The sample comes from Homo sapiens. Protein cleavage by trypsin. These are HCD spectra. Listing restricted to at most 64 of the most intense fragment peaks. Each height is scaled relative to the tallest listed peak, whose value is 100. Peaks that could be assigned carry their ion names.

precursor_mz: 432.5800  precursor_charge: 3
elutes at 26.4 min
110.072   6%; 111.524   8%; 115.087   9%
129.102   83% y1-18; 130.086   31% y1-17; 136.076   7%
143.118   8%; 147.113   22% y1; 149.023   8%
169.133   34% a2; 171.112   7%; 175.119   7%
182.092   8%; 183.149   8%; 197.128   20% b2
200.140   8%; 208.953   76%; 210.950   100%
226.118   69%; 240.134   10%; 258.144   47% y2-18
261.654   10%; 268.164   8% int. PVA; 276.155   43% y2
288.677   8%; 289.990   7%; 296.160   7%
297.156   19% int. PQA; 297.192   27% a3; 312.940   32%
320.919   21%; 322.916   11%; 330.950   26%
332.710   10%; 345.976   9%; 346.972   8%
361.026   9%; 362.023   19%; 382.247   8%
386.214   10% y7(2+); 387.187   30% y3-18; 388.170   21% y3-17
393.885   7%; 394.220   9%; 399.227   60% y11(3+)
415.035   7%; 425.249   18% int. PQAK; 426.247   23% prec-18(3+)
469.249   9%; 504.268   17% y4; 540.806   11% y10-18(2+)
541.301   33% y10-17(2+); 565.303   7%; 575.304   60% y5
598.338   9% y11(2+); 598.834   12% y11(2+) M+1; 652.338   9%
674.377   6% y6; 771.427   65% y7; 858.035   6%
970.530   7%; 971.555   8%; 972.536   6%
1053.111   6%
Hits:
1. VPQAKPVAVEEK with an M+1 precursor, probability 0.60
2. VPQ[Deamidated]AKPVAVEEK, probability 0.30
Protein: Coiled-coil domain-containing protein 12 (CCDC12, Q8WUD4)